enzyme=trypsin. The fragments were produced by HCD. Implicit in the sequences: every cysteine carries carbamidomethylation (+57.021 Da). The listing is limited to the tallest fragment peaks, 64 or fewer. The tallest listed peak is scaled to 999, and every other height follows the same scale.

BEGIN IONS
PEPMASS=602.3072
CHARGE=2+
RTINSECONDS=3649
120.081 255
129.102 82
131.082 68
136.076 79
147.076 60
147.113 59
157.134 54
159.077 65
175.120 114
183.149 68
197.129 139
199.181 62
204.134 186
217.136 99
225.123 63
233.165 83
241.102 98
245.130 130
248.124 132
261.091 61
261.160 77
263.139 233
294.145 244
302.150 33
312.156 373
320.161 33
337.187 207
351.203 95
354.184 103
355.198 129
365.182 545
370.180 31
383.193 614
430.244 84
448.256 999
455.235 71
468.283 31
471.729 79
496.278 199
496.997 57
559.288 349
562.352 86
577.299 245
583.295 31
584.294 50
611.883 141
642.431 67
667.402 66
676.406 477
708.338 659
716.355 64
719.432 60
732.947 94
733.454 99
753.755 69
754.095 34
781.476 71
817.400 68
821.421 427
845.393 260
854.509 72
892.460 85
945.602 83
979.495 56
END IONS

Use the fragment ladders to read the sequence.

The precursor's neutral mass is 1202.600 Da, given m/z 602.3072 and charge 2+.

y ions, from the C-terminus, starting at water plus a proton (19.018):
y1 147.113: +128.095 = K
y2 204.134: +57.021 = G
y3 351.203: +147.069 = F
y4 448.256: +97.053 = P
y5 577.299: +129.043 = E
y6 708.338: +131.039 = M
y7 821.421: +113.083 = L/I
y8 892.460: +71.039 = A
y9 979.495: +87.035 = S
The last y ion falls 224.11 short of MH+, which corresponds to residues not identified by this step

b ions: N-terminus first, starting mass one proton (1.007):
b(n) 225.123: +224.116 = residues not identified by this step
b(n) 312.156: +87.033 = S
b(n) 383.193: +71.037 = A
b(n) 496.278: +113.085 = L/I

Result: [224.116]SALMEPFGK, incomplete where a mass is shown. Mass does not tell L from I, so L stands for either.

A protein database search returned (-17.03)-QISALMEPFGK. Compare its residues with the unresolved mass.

The gap of 224.116 is (-17.03)-QI, calculated 224.116.
Its calculated mass is 1202.601 Da, and the precursor gives 1202.600.

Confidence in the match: 0.99
Ions assigned: {"120.081": "Imm-F", "129.102": "y1-H2O", "131.082": "int. SA-CO", "147.113": "y1", "159.077": "int. SA", "197.129": "a2", "204.134": "y2", "225.123": "b2", "245.130": "int. PF", "261.091": "int. ME", "294.145": "b3-H2O", "302.150": "int. PFG", "312.156": "b3", "351.203": "y3", "355.198": "a4", "365.182": "b4-H2O", "383.193": "b4", "430.244": "y4-H2O", "448.256": "y4", "468.283": "a5", "496.278": "b5", "559.288": "y5-H2O", "577.299": "y5", "708.338": "y6", "821.421": "y7", "892.460": "y8", "979.495": "y9"}